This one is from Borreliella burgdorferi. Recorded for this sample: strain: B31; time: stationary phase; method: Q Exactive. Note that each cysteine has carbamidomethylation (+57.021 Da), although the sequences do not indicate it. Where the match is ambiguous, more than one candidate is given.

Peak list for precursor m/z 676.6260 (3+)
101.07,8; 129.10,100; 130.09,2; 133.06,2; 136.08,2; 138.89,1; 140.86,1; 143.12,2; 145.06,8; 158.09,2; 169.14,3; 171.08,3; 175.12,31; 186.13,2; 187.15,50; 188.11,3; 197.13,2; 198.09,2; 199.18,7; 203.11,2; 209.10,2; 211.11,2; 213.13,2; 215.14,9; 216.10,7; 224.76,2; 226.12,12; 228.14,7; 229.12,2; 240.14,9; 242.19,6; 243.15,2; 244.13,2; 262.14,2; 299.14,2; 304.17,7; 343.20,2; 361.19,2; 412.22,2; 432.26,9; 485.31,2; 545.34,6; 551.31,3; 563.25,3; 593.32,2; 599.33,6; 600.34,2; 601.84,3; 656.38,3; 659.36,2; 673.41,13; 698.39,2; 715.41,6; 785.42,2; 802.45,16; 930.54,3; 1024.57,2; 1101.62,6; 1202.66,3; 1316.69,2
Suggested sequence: (ac)-T(ph)T(ph)IINT(ph)GNKEQIKER isolated at M+1 - 45%; else (ac)-T(ph)T(ph)IIN(deam)T(ph)GNKEQIKER - 30%; else (ac)-T(ph)T(ph)IINT(ph)GN(deam)KEQIKER - 10%
Measured neutral mass: 2026.856 Da (M+1 peak)
Peak assignments (first sequence):
101.07 Q immonium
158.09 y1-17
175.12 y1
304.17 y2
432.26 y3
545.34 y4
551.31 y9^2
656.38 y5-17
673.41 y5
785.42 y6-17
802.45 y6
930.54 y7
1101.62 y9